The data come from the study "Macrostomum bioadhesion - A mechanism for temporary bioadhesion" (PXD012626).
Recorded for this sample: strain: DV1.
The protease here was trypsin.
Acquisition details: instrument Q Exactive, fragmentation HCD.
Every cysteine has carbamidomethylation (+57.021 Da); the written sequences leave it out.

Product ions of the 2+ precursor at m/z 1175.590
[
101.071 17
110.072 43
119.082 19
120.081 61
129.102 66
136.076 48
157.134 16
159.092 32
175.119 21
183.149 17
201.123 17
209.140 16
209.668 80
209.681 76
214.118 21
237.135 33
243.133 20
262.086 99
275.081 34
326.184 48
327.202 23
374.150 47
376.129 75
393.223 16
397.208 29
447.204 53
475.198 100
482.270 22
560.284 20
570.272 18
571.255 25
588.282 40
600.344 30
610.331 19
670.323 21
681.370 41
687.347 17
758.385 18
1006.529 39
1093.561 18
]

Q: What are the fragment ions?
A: y3 +HVA at 326.18, y5 +GV at 482.27, y6 +Q at 610.33, y7 +A at 681.37, y10 +PDI at 1006.53, y11 +S at 1093.56, b2 +TC at 262.09, b3 +N at 376.13, b4 +V at 475.20, b5 +L at 588.28, b6 +V at 687.35, b7 +A at 758.39, b5-H2O at 570.27, b5-NH3 at 571.26, b6-NH3 at 670.32, a4 at 447.20, a5 at 560.28, int(VH-CO) at 209.14, int(NV) at 214.12, int(VH) at 237.14, int(LE) at 243.13, int(CN) at 275.08, int(NVL) at 327.20, int(CNV) at 374.15, int(GVHV) at 393.22, int(PDIA) at 397.21, Imm-Q at 101.07, Imm-H at 110.07

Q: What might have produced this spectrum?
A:
- TCNVLVALEEQSPDIAQGVHVA, probability 0.99

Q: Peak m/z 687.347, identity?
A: m/z 687.347 is due to b6, that is, the first 6 residues (TCNVLV), charge 1+.

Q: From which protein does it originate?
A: S-adenosylmethionine synthase (BOX15_Mlig014959g2, A0A267EMZ1), residues 97 to 118 (shared; other genes: 3).